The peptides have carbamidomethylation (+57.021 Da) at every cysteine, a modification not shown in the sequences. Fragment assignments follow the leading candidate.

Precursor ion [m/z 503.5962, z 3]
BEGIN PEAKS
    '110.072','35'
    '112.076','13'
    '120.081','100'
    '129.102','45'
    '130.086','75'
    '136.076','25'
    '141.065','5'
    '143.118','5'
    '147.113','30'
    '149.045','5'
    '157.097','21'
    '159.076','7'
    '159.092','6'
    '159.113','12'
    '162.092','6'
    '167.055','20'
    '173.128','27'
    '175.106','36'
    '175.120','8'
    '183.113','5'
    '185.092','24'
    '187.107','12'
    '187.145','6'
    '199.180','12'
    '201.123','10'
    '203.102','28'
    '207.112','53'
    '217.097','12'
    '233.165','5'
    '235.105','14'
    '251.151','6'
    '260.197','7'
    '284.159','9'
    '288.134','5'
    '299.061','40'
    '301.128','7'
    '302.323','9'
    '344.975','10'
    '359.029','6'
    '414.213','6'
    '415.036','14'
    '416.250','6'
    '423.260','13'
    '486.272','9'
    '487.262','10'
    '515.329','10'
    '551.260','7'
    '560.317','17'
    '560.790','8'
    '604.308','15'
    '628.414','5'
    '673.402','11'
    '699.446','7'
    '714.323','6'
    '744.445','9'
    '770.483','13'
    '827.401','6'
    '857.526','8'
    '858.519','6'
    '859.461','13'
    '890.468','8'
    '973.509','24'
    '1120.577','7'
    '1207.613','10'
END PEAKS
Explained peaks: y1 +K 147.113, y2 +L 260.197, y3 +Y 423.260, y4 +H 560.317, y5 +L 673.402, y6 +A 744.445, y7 +D 859.461, y8 +N 973.509, y8 2+ 487.262, y9 +F 1120.577, y9 2+ 560.790, y10 +S 1207.613, y10 2+ 604.308, b2 +TT 203.102, y1-H2O 129.102, y1-NH3 130.086, b2-H2O 185.092, b3-H2O 284.159, a2 175.106, int. VS-CO 159.113, int. TV-CO 173.128, int. TV-H2O 183.113, int. VS 187.107, int. TV 201.123, int. LH 251.151, int. HY 301.128, int. LHY 414.213, imm. H 110.072, imm. F 120.081, imm. Y 136.076
Interpretation: TTVSFNDALHYLK
Match confidence: 99%
Runners-up: nothing close
Modifications: none; Chemical formula: C69H105N17O21; Theoretical neutral mass: 1507.7671 Da; Error: -0.2 ppm; Share of listed intensity explained: 63%; Bond coverage: 11 of 12; From protein: Uridine kinase (QR46_3686, A0A132NQN9); Neutral mass: 1507.767 Da; Order not shown by the fragments: none
Probable co-eluting peptide: FSAALLNLR (2+), giving y1 175.120, b2 235.105, y4 515.329, y5 628.414, y6 699.446, y7 770.483

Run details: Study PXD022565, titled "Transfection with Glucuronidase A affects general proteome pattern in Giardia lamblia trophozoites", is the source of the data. This one is from Giardia duodenalis assemblage B. Sample details: strain: WBC6; material: trophozoites; genotype: wild type (untransfected); medium: modified TYI-S-33. Digestion enzyme: trypsin. MS2 spectra: HCD, acquired on Q Exactive HF.